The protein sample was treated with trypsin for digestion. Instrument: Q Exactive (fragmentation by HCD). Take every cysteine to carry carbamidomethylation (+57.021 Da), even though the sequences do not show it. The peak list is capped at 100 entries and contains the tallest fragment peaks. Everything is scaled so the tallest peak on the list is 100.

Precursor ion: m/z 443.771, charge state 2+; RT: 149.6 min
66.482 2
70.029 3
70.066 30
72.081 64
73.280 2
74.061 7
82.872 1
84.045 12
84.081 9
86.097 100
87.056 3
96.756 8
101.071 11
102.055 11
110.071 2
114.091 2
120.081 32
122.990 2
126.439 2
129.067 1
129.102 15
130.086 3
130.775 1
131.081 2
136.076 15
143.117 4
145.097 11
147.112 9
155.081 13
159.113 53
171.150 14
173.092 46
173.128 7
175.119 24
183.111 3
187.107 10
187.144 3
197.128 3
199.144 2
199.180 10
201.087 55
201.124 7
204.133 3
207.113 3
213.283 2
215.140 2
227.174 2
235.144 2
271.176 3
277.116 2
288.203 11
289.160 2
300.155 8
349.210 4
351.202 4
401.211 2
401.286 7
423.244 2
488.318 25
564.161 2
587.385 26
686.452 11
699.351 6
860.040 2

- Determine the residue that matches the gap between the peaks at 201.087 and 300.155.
  They sit 99.068 apart, and that matches valine (V) (residue mass 99.068).

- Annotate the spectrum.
  y1 +R	175.12
y2 +L	288.20
y3 +L	401.29
y4 +S	488.32
y5 +V	587.39
y6 +V	686.45
b2 +AE	201.09
b3 +V	300.16
y2-NH3	271.18
a2	173.09
internal VS-CO	159.11
internal VV-CO	171.15
internal SL-CO	173.13
internal SL-H2O	183.11
internal VS	187.11
internal VV	199.14
internal LL-CO	199.18
internal SL	201.12
internal LL	227.17
imm. V	72.08
imm. E-H2O	84.05
imm. L/I	86.10
imm. E	102.06

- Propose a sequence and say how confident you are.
  AEVVSLLR
Probability: 0.99

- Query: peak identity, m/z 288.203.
  The ion at m/z 288.203 is y2, corresponding to the last 2 residues (LR), charge 1+.